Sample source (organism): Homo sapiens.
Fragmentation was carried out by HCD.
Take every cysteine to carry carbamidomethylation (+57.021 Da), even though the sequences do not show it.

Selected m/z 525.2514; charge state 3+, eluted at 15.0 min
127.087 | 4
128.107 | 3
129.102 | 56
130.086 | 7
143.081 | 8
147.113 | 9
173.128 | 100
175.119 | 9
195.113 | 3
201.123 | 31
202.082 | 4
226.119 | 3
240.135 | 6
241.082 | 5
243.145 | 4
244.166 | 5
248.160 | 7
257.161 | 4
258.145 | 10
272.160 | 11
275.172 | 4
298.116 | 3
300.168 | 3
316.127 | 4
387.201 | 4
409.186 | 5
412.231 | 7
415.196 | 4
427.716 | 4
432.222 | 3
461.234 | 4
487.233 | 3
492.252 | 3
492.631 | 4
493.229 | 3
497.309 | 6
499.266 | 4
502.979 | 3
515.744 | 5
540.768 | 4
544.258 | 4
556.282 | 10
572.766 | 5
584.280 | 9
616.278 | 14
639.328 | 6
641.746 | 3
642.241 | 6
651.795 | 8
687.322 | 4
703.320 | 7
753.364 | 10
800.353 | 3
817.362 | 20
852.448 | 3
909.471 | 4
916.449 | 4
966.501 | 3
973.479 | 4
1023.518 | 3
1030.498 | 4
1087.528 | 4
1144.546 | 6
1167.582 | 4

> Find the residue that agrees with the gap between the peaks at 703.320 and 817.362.
The separation is 114.042, consistent with asparagine (N) at residue mass 114.043.

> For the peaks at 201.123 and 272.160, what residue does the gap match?
The observed gap, 71.037, agrees with the residue mass of alanine (A), 71.037.

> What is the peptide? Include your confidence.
{"TVAASGGGGVNM[Oxidation]GSHQK": "firm"}

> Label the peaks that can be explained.
| m/z | ion |
|---|---|
| 173.128 | a(2)+ |
| 129.102 | y(1)-H2O+ |
| 201.123 | b(2)+ |
| 817.362 | y(7)+ |
| 616.278 | y(13)++ |
| 272.160 | b(3)+ |
| 556.282 | y(5)+ |
| 753.364 | y(7)-CH4SO+ |
| 258.145 | y(2)-NH3+ |
| 147.113 | y(1)+ |
| 584.280 | y(13)-CH4SO++ |
| 651.795 | y(14)++ |
| 143.081 | internal-AA |
| 412.231 | y(3)+ |
| 703.320 | y(6)+ |
| 130.086 | y(1)-NH3+ |
| 515.744 | y(10)++ |
| 409.186 | y(7)++ |
| 572.766 | y(12)++ |
| 244.166 | a(3)+ |
| 687.322 | y(15)++ |
| 275.172 | y(2)+ |
| 544.258 | y(11)++ |
| 499.266 | y(4)+ |
| 202.082 | internal-SGG |
| 257.161 | y(2)-H2O+ |
| 487.233 | y(9)++ |

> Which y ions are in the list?
y1, y2, y3, y4, y5, y6, y7, y9, y10, y11, y12, y13, y14 and y15.

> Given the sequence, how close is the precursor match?
The calculated m/z equals 525.2511; accordingly, the error equals +0.6 ppm.

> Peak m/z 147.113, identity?
m/z 147.113 is identified as y(1)+, representing the last residue (K), charge 1+.